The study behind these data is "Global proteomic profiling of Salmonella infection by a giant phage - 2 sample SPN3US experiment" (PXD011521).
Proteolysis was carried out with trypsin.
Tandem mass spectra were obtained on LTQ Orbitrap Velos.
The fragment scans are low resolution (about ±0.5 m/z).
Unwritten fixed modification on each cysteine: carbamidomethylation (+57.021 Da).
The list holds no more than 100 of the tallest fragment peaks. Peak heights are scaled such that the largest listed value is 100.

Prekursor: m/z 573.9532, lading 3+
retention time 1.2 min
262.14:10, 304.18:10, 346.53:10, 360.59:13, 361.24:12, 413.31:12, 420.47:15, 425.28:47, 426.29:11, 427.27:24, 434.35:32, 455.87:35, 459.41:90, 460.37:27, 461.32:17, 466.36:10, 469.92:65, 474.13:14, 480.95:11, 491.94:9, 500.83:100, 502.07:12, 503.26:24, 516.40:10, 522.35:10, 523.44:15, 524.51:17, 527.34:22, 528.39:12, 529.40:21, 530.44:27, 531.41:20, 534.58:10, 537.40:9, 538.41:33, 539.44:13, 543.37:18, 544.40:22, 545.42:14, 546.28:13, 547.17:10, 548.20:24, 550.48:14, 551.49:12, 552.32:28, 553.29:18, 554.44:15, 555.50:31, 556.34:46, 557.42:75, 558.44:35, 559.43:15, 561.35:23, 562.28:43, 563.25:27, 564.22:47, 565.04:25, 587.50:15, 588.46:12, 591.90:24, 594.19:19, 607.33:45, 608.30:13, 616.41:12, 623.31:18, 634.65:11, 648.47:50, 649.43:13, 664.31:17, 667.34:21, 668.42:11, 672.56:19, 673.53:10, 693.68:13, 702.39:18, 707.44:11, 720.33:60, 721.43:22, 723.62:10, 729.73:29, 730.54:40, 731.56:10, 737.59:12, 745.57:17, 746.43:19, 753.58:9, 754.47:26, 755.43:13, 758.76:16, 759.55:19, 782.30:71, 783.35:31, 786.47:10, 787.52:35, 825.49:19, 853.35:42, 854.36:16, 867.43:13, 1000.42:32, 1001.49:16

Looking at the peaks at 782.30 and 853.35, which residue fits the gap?
A gap of 71.05 fits alanine (A), residue mass 71.04.

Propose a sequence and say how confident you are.
EHNLIIFADEIYDK
Confidence in the match: confident

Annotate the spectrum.
262.14 is y2, 425.28 is y3, 538.41 is y4, 667.34 is y5, 782.30 is y6, 853.35 is y7, 427.27 is y7²⁺, 1000.42 is y8, 500.83 is y8²⁺, 557.42 is y9²⁺, 607.33 is b5, 720.33 is b6, 867.43 is b7, 434.35 is b7²⁺, 469.92 is b8²⁺, 527.34 is b9²⁺, 591.90 is b10²⁺, 648.47 is b11²⁺, 787.52 is b13²⁺, 702.39 is b6-H2O, 426.29 is y3+i, 539.44 is y4+i, 608.30 is b5+i, 668.42 is y5+i, 721.43 is b6+i, 783.35 is y6+i, 854.36 is y7+i, 1001.49 is y8+i

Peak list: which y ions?
y2, y3, y4, y5, y6, y7, y8 and y9.

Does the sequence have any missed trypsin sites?
No.